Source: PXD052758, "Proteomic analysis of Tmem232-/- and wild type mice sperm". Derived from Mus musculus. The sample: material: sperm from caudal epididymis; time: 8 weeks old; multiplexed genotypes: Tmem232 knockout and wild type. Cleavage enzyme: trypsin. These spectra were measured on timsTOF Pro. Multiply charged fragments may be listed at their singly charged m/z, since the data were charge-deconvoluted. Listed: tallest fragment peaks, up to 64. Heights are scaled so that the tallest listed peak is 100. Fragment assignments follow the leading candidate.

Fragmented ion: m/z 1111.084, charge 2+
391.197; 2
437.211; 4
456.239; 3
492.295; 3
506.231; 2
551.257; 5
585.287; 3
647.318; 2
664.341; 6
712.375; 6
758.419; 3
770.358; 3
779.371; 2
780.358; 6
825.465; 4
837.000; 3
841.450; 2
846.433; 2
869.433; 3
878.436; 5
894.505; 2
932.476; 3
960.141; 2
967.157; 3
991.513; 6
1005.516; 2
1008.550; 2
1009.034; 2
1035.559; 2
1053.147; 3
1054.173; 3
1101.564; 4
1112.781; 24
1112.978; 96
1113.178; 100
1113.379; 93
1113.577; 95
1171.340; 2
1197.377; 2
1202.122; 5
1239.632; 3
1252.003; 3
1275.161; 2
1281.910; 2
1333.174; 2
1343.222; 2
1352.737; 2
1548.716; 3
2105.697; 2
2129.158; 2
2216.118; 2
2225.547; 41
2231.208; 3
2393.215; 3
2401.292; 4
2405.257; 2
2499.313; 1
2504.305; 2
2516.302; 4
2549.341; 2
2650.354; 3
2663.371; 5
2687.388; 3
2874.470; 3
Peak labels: 492.295 [y4], 712.375 [y6 +GY], 825.465 [y7 +L], 1239.632 [y11], 1352.737 [y12 +I], 456.239 [b5], 585.287 [b6 +E], 770.358 [b8 +QG], 869.433 [b9 +V]
Best candidate: LGDAVEQGVINNSVLGYFIGR
Posterior probability: 90%
Mods: none; Elemental formula: C99H157N27O31; Bonds covered: 8 of 20; Protein match: Glycine--tRNA ligase (Gars1, Q9CZD3); Protein positions: 382-402; Protein's organism: Mus musculus; Observed mass: 2220.153 Da